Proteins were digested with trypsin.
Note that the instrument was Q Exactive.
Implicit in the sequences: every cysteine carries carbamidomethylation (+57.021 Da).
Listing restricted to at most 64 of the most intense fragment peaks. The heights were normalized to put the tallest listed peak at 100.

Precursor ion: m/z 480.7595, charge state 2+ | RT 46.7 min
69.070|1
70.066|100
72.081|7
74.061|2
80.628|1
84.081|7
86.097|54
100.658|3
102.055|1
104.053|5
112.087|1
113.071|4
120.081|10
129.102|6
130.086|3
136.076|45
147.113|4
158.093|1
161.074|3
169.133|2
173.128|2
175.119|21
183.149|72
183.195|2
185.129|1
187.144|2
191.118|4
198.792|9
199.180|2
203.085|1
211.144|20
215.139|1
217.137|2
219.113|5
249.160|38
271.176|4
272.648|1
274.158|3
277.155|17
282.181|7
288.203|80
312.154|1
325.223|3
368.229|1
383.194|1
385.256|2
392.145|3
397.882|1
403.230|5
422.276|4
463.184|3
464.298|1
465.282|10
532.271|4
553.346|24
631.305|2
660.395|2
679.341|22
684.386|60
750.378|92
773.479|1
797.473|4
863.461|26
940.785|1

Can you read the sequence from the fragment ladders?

Neutral precursor mass: 959.504 Da, from m/z 480.7595 at charge 2+.

y ions, from the C-terminus, starting at water plus a proton (19.018):
y1 175.119: +156.101 = R
y2 288.203: +113.084 = L/I
y3 403.230: +115.027 = D
y4 532.271: +129.041 = E
y5 679.341: +147.070 = F
y6 750.378: +71.037 = A
y7 863.461: +113.083 = L/I
End of the y ladder to MH+: 97.05 = P

b ladder (N-terminus first), start = proton (1.007):
b2 211.144: +210.137 = a gap, perhaps L/I + P
b3 282.181: +71.037 = A

The peptide that matches is PIAFEDIR, with a calculated mass of 959.508 Da. These steps cannot tell L from I.

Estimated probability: 99%
Assignments: 70.066 -> imm(P); 86.097 -> imm(L/I); 102.055 -> imm(E); 112.087 -> imm(R-NH3); 120.081 -> imm(F); 158.093 -> y(1)-NH3; 175.119 -> y(1); 183.149 -> a(2); 185.129 -> int(IA); 191.118 -> int(AF-CO); 211.144 -> b(2); 219.113 -> int(AF); 271.176 -> y(2)-NH3; 282.181 -> b(3); 288.203 -> y(2); 392.145 -> int(FED); 403.230 -> y(3); 463.184 -> int(AFED); 532.271 -> y(4); 679.341 -> y(5); 750.378 -> y(6); 863.461 -> y(7)